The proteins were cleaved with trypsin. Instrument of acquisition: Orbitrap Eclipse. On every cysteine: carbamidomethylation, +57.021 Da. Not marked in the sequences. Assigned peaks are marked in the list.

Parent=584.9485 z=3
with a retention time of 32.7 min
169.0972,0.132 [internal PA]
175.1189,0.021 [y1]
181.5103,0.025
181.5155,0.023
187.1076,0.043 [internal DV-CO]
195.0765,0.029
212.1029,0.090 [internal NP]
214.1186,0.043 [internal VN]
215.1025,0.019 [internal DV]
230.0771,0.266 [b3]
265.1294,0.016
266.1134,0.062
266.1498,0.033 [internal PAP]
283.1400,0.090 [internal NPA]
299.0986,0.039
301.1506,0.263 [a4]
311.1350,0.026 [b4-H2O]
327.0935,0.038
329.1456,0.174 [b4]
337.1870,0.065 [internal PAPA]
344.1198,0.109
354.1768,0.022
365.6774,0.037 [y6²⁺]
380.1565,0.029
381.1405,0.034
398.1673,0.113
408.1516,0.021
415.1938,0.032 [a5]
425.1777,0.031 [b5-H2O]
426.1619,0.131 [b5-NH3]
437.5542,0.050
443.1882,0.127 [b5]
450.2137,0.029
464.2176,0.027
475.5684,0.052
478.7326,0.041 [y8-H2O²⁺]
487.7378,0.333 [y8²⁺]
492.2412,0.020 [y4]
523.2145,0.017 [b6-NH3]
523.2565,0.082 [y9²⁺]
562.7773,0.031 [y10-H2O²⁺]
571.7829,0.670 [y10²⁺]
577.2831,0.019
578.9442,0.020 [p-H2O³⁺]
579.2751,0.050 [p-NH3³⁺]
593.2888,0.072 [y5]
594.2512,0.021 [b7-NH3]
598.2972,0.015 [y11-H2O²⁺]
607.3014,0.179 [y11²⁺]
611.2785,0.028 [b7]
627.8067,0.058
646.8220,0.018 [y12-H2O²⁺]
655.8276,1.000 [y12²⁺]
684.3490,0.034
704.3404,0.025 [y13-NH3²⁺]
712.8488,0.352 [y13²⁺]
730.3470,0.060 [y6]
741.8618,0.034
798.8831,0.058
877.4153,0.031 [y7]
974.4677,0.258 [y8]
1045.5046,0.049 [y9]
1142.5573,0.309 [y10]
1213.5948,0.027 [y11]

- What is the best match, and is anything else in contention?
  - GGDVNPAPAPFHTSTER, 0.99

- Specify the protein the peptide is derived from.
  Uncharacterized protein (CHLRE_09g415650v5, A0A2K3DFZ1), residues 38 to 54.